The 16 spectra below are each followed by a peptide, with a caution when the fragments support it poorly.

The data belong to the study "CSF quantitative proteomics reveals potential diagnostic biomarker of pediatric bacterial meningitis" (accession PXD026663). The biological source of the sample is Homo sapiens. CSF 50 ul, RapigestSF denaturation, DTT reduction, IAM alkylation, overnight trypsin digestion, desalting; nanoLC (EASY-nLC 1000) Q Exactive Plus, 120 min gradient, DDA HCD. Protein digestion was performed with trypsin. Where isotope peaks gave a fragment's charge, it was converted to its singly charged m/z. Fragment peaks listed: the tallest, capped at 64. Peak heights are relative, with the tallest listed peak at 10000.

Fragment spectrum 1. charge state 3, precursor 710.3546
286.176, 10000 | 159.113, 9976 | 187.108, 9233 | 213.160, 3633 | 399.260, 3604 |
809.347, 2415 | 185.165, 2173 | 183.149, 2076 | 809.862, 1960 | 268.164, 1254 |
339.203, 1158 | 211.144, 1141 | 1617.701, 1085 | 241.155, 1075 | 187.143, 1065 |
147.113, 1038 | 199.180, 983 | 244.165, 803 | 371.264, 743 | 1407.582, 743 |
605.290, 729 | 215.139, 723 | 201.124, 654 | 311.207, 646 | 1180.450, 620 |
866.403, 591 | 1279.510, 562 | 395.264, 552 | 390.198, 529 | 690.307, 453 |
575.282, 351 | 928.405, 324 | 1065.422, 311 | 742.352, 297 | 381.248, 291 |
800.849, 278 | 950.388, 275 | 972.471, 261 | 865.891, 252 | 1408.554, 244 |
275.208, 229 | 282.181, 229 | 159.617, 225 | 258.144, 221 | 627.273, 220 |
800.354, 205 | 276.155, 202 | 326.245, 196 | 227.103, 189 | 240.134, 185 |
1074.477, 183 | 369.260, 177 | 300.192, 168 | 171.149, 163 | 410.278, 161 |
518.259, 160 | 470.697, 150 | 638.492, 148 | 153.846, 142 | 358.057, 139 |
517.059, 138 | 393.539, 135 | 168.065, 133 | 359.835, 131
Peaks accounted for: 147.113 = y1 +K | 276.155 = y2 +E | 390.198 = y3 +N | 518.259 = y4 +Q | 605.290 = y5 +S | 742.352 = y6 +H | 928.405 = y8 +GE | 1065.422 = y9 +D(+21.98) | 1180.450 = y10 +D | 1279.510 = y11 +V | 1407.582 = y13 +GA | 1617.701 = y15 +PL | 809.347 = y15^2 | 865.891 = y16^2 +I | 187.108 = b2 +SV | 286.176 = b3 +V | 399.260 = b4 +L | 258.144 = y2-H2O | 800.354 = y15-H2O^2 | 800.849 = y15-NH3^2 | 268.164 = b3-H2O | 381.248 = b4-H2O | 159.113 = a2 | 371.264 = a4 | 183.149 = int IP-CO | 185.165 = int VL-CO | 211.144 = int IP | 213.160 = int VL | 326.245 = int VLI | 339.203 = int PLGA
Best hit: SVVLIPLGAVDDGEHSQNEK with a sodium ion in place of a proton (+21.982 Da) (unlocalised)
How sure: fairly confident
Neutral mass: 2128.042 Da

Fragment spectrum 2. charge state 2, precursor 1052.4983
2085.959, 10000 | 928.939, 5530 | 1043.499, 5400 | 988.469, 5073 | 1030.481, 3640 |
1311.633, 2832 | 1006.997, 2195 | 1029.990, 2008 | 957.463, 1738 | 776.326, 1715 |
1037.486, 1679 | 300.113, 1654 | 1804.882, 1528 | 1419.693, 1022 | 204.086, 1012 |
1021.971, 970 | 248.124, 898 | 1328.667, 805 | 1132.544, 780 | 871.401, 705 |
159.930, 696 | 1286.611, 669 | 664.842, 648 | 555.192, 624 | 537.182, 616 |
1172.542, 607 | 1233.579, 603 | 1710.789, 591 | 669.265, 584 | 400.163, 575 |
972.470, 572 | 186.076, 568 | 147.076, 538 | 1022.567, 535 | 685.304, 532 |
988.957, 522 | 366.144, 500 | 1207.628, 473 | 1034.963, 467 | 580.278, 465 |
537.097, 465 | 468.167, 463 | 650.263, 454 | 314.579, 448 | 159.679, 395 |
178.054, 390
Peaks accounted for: 147.076 = y1 +Q | 248.124 = y2 +T | 776.326 = y7 | 1132.544 = y10 +SIR | 1233.579 = y11 +T | 1419.693 = y13 +SV | 1804.882 = y17 | 300.113 = b2 +C(+39.99)R | 685.304 = b6 | 871.401 = b8 +SV | 972.470 = b9 +T | 1328.667 = b12 +SIR | 664.842 = b12^2 | 928.939 = b17^2 | 468.167 = b4-NH3 | 555.192 = b5-NH3 | 1311.633 = b12-NH3 | 1710.789 = b16-NH3 | 1043.499 = prec-H2O^2 | 400.163 = int PC(+57.02)AA
Best hit: C(+39.99)RGQSISVTSIRPC(+57.02)AAETQ
How sure: tentative
Neutral mass: 2102.982 Da

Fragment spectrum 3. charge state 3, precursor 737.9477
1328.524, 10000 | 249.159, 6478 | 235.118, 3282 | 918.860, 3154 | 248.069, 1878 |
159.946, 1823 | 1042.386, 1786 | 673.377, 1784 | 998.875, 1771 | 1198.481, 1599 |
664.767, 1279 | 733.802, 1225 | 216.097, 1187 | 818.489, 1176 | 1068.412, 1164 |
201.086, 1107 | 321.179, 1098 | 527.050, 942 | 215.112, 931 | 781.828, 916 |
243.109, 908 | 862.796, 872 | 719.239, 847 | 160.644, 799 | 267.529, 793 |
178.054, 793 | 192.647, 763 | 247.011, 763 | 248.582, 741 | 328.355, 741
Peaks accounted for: 1068.412 = y9 | 1328.524 = y11 +PY | 664.767 = y11^2 | 781.828 = y13^2 +PH | 918.860 = y15^2 +NC(+57.02) | 998.875 = y16^2 +C(+57.02) | 1042.386 = y17^2 +S | 216.097 = b3 +GAS | 201.086 = y2-H2O | 235.118 = int PH | 248.069 = int SC(+57.02)
Best hit: GASC(+57.02)NC(+57.02)PHPYTGDRC(+57.02)EMEA
How sure: fairly confident
Modified residues: carbamidomethylation on C4, carbamidomethylation on C6 and carbamidomethylation on C15; Neutral mass: 2210.821 Da

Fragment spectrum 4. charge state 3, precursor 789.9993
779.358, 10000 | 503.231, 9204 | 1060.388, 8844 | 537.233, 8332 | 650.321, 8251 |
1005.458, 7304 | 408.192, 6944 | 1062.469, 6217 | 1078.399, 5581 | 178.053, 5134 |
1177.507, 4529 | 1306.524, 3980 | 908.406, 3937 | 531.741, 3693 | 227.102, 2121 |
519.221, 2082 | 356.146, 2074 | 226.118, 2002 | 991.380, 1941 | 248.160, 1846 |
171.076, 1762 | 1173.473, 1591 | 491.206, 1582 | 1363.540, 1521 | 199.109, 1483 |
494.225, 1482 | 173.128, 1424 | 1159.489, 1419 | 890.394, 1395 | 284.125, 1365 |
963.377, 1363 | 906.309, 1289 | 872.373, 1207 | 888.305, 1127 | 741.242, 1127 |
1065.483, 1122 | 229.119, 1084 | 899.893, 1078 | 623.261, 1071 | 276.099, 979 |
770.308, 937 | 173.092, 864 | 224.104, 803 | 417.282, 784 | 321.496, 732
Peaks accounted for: 248.160 = y2 +TK | 408.192 = y3 +C(+57.02) | 537.233 = y4 +E | 650.321 = y5 +I | 779.358 = y6 +E | 908.406 = y7 +E | 1005.458 = y8 +P | 503.231 = y8^2 | 1062.469 = y9 +G | 531.741 = y9^2 | 1177.507 = y10 +D | 173.092 = b2 +AT | 991.380 = b9 | 1078.399 = b10 +S | 1306.524 = b12 +LD | 1363.540 = b13 +G | 519.221 = y4-H2O | 890.394 = y7-H2O | 494.225 = y8-H2O^2 | 1159.489 = y10-H2O | 1060.388 = b10-H2O | 1173.473 = b11-H2O | 963.377 = a9 | 199.109 = int PE-CO | 227.102 = int PE | 229.119 = int LD | 284.125 = int GPE | 356.146 = int PEE
Best hit: ATFGC(+57.02)HD(-18.01)GYSLDGPEEIEC(+57.02)TK
How sure: leaning
Neutral mass: 2366.976 Da

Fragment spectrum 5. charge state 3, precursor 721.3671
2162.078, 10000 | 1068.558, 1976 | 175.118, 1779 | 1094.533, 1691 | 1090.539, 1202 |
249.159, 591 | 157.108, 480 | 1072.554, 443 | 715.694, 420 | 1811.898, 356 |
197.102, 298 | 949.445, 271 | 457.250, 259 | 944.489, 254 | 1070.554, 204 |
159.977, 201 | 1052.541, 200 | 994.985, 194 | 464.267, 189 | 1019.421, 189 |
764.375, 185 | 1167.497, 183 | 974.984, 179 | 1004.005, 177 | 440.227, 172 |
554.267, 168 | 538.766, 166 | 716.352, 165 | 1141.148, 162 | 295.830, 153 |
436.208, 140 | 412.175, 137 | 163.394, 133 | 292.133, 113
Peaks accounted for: 175.118 = y1 +R | 457.250 = y4 +PGQ | 944.489 = y8 | 1072.554 = y9 +Q | 1811.898 = y15 | 974.984 = y16^2 +H | 464.267 = b4 | 1090.539 = b9 | 157.108 = y1-H2O | 440.227 = y4-NH3 | 554.267 = y5-NH3 | 994.985 = y17-NH3^2 | 197.102 = b2-NH3 | 715.694 = prec-NH3^3 | 2162.078 = prec
Best hit: RGHLFLQTDQPIYNPGQR + a sodium ion in place of a proton (+21.982 Da) (site open)
How sure: tentative
Neutral mass: 2161.079 Da

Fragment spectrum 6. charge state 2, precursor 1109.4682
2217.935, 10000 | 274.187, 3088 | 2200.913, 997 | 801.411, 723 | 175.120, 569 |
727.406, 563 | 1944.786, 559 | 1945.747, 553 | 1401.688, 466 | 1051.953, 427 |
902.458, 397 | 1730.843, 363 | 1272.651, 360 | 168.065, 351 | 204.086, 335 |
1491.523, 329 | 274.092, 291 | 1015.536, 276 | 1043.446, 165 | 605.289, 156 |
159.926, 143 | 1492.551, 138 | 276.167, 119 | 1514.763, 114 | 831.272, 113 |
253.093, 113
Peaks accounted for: 175.120 = y1 +R | 274.187 = y2 +V | 727.406 = y7 | 831.272 = b7 | 1491.523 = b13 | 2217.935 = prec
Best hit: DQSGEYEC(+57.02)SALNDVAAPDVR plus a sodium ion in place of a proton (+21.982 Da), site not determined
How sure: tentative
Neutral mass: 2216.922 Da

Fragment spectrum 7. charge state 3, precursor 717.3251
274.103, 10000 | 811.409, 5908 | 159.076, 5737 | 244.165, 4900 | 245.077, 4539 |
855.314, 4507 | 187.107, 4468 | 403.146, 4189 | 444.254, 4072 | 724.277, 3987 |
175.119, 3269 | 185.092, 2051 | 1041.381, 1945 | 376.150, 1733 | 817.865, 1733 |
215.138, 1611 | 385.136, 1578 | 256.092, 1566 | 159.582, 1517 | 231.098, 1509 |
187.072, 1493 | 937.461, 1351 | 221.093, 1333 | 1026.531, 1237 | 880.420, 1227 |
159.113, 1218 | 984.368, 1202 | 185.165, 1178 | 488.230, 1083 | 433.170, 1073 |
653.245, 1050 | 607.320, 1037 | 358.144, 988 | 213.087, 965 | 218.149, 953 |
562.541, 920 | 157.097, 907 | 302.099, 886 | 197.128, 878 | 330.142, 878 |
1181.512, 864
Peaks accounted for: 175.119 = y1 +R | 444.254 = y4 +PAT | 607.320 = y5 +Y | 811.409 = y7 +GF | 817.865 = y13^2 | 159.076 = b2 +TG | 274.103 = b3 +D | 403.146 = b4 +E | 256.092 = b3-H2O | 385.136 = b4-H2O | 197.128 = int IT-H2O | 215.138 = int IT | 245.077 = int DE | 302.099 = int GDE
Best hit: TGDEITYQC(+57.02)RN(+0.98)GFYPATR
How sure: fairly confident
Modified residues: carbamidomethylation on C9 and deamidation on N11; Neutral mass: 2148.953 Da

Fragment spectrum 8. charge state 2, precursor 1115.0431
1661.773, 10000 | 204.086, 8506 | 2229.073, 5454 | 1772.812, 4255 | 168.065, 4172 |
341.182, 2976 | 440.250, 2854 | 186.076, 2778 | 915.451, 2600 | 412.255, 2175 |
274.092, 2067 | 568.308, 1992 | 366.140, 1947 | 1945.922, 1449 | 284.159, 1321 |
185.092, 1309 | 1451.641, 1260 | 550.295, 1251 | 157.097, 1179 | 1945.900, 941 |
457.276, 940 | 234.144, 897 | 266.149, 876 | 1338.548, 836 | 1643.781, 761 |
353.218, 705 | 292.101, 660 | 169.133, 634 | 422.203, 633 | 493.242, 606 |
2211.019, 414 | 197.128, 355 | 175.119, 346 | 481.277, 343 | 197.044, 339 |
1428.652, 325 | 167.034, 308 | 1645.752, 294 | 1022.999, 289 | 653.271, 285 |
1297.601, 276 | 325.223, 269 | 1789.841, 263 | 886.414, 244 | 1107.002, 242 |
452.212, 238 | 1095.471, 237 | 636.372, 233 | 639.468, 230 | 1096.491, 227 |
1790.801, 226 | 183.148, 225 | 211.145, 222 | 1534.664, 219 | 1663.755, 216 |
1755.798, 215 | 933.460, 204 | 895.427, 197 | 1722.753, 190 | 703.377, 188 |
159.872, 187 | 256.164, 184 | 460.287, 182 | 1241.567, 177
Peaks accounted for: 234.144 = y2 +SK | 422.203 = y4 +GM | 493.242 = y5 +A | 653.271 = y6 +C(+57.02) | 1095.471 = y9 +H(+57.02)TF | 1338.548 = y11 +NE | 1451.641 = y12 +L | 1661.773 = y14 +PI | 1789.841 = y15 +Q | 895.427 = y15^2 | 1945.922 = y17 +GV | 1022.999 = y18^2 +V | 185.092 = b2 +SP | 284.159 = b3 +V | 341.182 = b4 +G | 440.250 = b5 +V | 568.308 = b6 +Q | 1772.812 = y15-NH3 | 886.414 = y15-H2O^2 | 266.149 = b3-H2O | 550.295 = b6-H2O | 157.097 = a2 | 256.164 = a3 | 412.255 = a5 | 2229.073 = prec | 169.133 = int PV-CO | 183.148 = int PI-CO | 197.128 = int PV | 211.145 = int PI | 353.218 = int PVGV | 481.277 = int PVGVQ
Best hit: SPVGVQPILNEH(+57.02)TFC(+57.02)AGMSK
How sure: leaning
Neutral mass: 2228.072 Da

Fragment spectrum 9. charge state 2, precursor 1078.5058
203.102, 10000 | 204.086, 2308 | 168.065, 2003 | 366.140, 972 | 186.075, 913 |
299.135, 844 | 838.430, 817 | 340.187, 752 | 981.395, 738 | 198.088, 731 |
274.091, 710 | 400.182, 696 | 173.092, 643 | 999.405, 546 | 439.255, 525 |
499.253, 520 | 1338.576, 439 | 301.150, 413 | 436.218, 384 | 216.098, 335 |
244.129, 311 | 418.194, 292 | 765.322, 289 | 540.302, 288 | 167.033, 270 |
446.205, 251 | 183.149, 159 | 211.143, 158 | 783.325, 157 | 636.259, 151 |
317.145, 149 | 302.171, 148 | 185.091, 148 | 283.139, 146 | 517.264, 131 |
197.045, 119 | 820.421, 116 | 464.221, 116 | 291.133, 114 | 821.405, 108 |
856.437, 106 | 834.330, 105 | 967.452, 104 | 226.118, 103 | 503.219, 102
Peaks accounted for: 203.102 = y2 +PS | 302.171 = y3 +V | 517.264 = y5 +NT | 173.092 = b2 +TA | 244.129 = b3 +A | 301.150 = b4 +G | 464.221 = b5 +Y | 636.259 = b7 +GD | 783.325 = b8 +F | 999.405 = b10 +SE | 1338.576 = b13 +PLE | 185.091 = y2-H2O | 499.253 = y5-H2O | 226.118 = b3-H2O | 283.139 = b4-H2O | 446.205 = b5-H2O | 503.219 = b6-H2O | 765.322 = b8-H2O | 981.395 = b10-H2O | 436.218 = a5 | 183.149 = int PL-CO | 198.088 = int TN-H2O | 211.143 = int PL | 216.098 = int TN | 299.135 = int TTN-H2O | 317.145 = int TTN | 340.187 = int EPL | 418.194 = int TTNT | 439.255 = int PLEV | 540.302 = int PLEVT
Best hit: TAAGYGDFSEPLEVTTNTVPS
How sure: confident
Modified residues: none; Neutral mass: 2154.997 Da

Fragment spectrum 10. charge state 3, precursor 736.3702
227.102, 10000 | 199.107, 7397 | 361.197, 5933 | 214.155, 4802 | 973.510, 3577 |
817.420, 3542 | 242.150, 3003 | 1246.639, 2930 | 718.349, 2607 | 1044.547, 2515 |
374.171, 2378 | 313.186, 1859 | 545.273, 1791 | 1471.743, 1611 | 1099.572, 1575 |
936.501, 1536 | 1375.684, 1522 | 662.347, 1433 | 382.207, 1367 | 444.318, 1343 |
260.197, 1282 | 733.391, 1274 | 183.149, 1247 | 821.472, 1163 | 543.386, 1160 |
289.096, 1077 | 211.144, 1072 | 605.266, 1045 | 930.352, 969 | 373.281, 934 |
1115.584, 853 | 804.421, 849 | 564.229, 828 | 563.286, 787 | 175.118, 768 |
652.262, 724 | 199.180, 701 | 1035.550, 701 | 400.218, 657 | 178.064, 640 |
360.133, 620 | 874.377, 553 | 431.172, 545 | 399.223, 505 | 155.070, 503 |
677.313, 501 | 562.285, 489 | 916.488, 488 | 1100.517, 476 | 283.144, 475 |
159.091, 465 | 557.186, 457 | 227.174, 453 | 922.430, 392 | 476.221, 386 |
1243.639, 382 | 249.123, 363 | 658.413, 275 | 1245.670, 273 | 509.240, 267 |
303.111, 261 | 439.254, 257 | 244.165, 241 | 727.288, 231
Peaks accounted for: 175.118 = y1 +R | 361.197 = y2 +W | 476.221 = y3 +D | 605.266 = y4 +E | 718.349 = y5 +I | 817.420 = y6 +V | 916.488 = y7 +V | 973.510 = y8 +G | 1044.547 = y9 +A | 1115.584 = y10 +A | 1243.639 = y11 +Q | 242.150 = b2 +(+57.02)-AL | 313.186 = b3 +A | 400.218 = b4 +S | 563.286 = b5 +Y | 662.347 = b6 +V | 733.391 = b7 +A | 804.421 = b8 +A | 382.207 = b4-H2O | 545.273 = b5-H2O | 1471.743 = b15-H2O | 214.155 = a2 | 289.096 = int C(+57.02)Q | 303.111 = int AAC(+57.02) | 360.133 = int AC(+57.02)Q | 431.172 = int AAC(+57.02)Q | 159.091 = imm W
Best hit: (+57.02)-ALASYVAAC(+57.02)QAAGVVIEDWR
How sure: leaning
Neutral mass: 2206.089 Da

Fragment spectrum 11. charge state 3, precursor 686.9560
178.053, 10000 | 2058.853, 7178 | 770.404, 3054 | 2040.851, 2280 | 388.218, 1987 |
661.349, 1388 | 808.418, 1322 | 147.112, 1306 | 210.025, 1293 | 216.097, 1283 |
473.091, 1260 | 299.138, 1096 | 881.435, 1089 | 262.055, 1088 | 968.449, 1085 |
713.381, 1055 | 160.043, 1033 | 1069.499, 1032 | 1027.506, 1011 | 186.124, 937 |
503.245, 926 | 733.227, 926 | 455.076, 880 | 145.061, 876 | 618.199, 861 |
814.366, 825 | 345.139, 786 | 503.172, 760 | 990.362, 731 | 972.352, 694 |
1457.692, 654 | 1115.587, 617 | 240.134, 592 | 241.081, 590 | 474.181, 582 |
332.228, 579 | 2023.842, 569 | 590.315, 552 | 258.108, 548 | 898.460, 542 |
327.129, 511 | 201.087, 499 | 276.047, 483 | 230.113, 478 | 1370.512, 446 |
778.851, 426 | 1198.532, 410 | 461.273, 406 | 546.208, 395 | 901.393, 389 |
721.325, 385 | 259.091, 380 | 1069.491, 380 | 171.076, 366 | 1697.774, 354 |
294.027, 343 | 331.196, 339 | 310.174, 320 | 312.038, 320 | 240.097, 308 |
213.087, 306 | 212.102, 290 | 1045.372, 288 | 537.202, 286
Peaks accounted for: no assignments
Best hit: unidentified
Neutral mass: 2057.846 Da

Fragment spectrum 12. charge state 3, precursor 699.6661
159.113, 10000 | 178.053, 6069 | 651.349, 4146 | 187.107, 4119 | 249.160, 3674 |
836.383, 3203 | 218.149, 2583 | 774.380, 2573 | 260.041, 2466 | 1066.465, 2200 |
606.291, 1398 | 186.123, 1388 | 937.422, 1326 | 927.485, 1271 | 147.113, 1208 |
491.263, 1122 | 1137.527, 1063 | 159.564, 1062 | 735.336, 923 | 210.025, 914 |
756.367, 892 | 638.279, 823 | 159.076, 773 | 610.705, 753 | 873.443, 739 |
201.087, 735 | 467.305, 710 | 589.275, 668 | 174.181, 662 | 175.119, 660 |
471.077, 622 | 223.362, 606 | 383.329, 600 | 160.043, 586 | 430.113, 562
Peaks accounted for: 147.113 = y1 +K | 218.149 = y2 +A | 491.263 = y4 +C(+57.02)I | 606.291 = y5 +D | 735.336 = y6 +E | 836.383 = y7 +T | 937.422 = y8 +T | 1066.465 = y9 +E | 187.107 = b2 +SV | 774.380 = b7 | 873.443 = b8 +V | 467.305 = b5-H2O | 756.367 = b7-H2O | 159.113 = a2 | 159.076 = int SA | 186.123 = int GK | 201.087 = int AE
Best hit: SVGKIEC(+57.02)VSAETTEDC(+57.02)IAK
How sure: confident
Modified residues: carbamidomethylation on C7 and carbamidomethylation on C16; Neutral mass: 2095.976 Da

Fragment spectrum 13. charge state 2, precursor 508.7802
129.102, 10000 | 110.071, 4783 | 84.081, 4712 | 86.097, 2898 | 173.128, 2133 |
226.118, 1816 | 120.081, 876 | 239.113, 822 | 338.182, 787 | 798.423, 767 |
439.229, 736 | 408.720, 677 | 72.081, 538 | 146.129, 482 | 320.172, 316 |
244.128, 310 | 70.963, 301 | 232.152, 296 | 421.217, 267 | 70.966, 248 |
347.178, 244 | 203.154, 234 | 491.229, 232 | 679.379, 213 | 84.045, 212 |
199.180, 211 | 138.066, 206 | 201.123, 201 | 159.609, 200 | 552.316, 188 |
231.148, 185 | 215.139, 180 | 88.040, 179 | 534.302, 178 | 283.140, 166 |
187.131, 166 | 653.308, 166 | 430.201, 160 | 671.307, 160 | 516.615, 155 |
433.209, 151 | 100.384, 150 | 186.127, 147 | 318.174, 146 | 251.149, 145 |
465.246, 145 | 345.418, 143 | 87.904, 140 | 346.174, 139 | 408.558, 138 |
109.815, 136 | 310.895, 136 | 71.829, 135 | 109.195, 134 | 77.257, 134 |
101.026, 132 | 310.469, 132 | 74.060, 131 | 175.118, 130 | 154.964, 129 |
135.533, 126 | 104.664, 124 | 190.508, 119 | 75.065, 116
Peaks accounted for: no assignments
Best hit: unknown
Neutral mass: 1015.546 Da

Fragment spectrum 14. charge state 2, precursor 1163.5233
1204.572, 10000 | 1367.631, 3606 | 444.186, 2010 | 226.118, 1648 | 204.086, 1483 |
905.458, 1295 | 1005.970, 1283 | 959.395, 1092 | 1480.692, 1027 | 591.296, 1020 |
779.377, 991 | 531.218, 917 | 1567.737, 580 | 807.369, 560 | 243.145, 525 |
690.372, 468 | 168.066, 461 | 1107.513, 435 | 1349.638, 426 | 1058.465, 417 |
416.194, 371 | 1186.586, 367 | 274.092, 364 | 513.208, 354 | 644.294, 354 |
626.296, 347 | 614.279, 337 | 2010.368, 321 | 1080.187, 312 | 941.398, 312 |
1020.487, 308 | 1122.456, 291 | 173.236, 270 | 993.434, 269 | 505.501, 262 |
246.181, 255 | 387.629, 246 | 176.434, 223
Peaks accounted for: 246.181 = y2 +VK | 591.296 = y5 +SEE | 690.372 = y6 +V | 905.458 = y8 +SQ | 1020.487 = y9 +D | 1107.513 = y10 +S | 1204.572 = y11 +P | 1367.631 = y12 +Y | 1480.692 = y13 +L | 1567.737 = y14 +S | 1005.970 = y17^2 +PQW(+31.99) | 959.395 = b8 | 1122.456 = b9 +Y | 1349.638 = y12-H2O | 941.398 = b8-H2O | 226.118 = int PQ | 444.186 = int PQW(+31.99) | 531.218 = int PQW(+31.99)S | 614.279 = int PSDSQV | 807.369 = int PQW(+31.99)SLY
Best hit: ADEPQW(+31.99)SLYPSDSQVSEEVK
How sure: fairly confident
Modified residues: dioxidation on W6; Neutral mass: 2325.032 Da

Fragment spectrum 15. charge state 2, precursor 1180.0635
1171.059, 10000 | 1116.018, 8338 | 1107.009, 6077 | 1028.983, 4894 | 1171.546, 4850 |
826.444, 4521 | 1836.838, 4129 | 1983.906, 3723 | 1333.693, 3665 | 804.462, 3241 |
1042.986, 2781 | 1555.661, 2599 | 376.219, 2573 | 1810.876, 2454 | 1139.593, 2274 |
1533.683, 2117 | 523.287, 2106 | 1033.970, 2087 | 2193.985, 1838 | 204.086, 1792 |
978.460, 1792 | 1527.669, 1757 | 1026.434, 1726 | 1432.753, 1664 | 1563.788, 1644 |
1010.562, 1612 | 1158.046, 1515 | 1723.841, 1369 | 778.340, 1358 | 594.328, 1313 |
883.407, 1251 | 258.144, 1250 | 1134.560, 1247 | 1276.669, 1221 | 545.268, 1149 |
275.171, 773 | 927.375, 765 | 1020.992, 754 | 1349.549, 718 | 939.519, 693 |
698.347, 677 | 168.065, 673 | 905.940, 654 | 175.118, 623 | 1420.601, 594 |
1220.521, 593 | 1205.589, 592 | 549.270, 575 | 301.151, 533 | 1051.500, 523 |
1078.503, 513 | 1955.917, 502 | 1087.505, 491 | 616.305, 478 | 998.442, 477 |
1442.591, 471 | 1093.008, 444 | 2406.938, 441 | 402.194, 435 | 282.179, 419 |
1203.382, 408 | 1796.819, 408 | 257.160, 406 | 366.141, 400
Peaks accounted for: no assignments
Best hit: unknown
Neutral mass: 2358.112 Da

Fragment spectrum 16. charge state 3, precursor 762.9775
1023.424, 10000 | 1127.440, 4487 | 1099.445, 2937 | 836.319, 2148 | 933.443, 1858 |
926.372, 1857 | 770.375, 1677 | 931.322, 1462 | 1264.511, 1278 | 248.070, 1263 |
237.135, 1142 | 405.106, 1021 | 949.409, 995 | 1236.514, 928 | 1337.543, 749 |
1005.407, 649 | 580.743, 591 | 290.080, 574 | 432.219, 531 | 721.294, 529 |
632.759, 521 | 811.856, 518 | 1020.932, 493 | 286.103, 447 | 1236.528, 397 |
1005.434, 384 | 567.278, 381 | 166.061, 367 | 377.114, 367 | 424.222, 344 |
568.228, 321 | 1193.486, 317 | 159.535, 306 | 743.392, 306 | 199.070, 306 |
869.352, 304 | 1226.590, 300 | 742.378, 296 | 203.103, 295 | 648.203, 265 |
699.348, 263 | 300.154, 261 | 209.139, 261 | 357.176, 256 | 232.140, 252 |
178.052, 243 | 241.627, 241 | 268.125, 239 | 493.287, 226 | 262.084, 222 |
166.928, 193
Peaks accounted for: no assignments
Best hit: unassigned
Neutral mass: 2285.911 Da